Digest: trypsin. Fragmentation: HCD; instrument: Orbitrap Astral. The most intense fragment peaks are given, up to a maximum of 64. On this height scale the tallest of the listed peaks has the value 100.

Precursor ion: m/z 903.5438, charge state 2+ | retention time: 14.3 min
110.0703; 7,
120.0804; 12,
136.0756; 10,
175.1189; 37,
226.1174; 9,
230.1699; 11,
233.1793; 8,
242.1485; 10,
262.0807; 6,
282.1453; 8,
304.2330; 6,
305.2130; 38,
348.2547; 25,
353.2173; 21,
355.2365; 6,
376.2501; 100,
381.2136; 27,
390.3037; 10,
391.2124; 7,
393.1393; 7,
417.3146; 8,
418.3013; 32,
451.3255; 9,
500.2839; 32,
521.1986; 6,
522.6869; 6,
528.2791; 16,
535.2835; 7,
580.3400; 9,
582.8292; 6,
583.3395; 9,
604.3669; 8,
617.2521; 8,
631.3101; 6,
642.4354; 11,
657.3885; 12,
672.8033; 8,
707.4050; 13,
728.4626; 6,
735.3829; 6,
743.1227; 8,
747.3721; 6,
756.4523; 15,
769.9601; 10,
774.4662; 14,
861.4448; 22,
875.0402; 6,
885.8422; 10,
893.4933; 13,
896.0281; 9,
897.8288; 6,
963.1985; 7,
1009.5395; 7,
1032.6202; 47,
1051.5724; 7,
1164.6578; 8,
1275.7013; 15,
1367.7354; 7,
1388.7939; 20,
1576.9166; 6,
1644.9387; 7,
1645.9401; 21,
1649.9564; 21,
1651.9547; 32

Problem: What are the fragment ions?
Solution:
175.1189,y1 +R
642.4354,y5
1032.6202,y8 +YNL
1275.7013,y10 +QD
1388.7939,y11 +L
418.3013,b1 +(+304.21)-I
774.4662,b4 +LQD
1051.5724,b6 +YN
1164.6578,b7 +L
756.4523,b4-H2O
390.3037,a1
355.2365,int. LQI
393.1393,int. DYN
521.1986,int. QDYN
136.0756,imm(Y)
305.2130,whole tag

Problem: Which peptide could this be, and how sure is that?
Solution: {"(+304.21)-ILQDYNLQILLR": "confident"}

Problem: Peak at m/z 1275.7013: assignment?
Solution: At m/z 1275.7013 the ion is y10, which denotes the last 10 residues (QDYNLQILLR), charge 1+.

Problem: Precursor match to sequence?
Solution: Using the theoretical m/z of 903.5441, one obtains an error of -0.3 ppm.

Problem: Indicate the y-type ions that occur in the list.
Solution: y1, y5, y8, y10 and y11.